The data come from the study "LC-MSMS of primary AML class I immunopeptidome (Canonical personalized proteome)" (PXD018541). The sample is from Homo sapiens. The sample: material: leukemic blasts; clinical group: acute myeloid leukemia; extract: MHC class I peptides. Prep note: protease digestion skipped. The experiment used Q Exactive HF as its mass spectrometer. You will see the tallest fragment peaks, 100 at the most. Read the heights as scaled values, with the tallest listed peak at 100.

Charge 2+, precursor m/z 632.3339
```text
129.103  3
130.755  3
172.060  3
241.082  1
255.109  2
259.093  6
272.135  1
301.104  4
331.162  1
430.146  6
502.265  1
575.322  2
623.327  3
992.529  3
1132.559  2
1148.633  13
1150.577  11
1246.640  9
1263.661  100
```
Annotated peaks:
1263.661,precursor
1148.633,y8
623.327,precursor-H2O++
992.529,y7
1132.559,b8
255.109,b2-NH3
502.265,b7++
272.135,b2
Suggested sequence: DRYHRFKEL, 90%
Share of listed intensity explained: 72% | Bond coverage: 4 of 8 | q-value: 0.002 | From protein: Spectrin alpha chain, non-erythrocytic 1 (SPTAN1, Q13813) | Position in protein: 24-32 | Order not fixed by the main ion series: Y3-K7